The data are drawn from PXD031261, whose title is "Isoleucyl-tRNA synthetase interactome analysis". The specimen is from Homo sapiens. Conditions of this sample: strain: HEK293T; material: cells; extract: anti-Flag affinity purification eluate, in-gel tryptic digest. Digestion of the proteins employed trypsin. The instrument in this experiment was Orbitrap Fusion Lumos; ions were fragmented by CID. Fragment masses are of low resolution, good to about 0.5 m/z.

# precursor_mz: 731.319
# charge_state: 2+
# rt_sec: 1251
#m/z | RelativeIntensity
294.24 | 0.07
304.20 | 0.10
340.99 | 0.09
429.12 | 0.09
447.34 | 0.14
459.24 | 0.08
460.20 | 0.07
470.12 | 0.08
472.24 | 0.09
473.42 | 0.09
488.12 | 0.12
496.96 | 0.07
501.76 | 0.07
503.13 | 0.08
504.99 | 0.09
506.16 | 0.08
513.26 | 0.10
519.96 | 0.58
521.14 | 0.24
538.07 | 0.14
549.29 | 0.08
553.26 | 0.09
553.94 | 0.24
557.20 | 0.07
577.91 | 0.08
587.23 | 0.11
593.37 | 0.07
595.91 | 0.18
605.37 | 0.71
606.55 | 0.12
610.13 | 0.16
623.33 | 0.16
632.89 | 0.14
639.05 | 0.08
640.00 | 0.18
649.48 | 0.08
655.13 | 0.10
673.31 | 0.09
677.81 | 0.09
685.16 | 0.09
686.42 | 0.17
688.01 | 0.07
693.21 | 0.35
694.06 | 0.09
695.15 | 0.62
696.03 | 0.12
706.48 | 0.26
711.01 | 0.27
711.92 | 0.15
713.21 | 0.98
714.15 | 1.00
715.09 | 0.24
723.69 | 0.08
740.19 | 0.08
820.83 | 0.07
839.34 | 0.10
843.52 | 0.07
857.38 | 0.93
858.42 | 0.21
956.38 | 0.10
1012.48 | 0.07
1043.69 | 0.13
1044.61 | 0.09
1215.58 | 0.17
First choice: VFGDSVC(+47.98)TGTHYK
Est. probability: 90%
Also possible: nothing close
PTMs: trioxidation on C7 | Explained intensity: 23% | Cleavages seen: 6 of 12 | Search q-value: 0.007 | Organism: Homo sapiens | Order taken from the database: V1-F2, D4-S5, T8-T10, H11-K13
Annotated peaks:
b3+	304.20
y3+	447.34
y5+ or b6+	605.37
y6+	706.48
b8-H2O+ or y7-H2O+	839.34
y7+	857.38
y7+ 13C	858.42
y8+	956.38
y11+	1215.58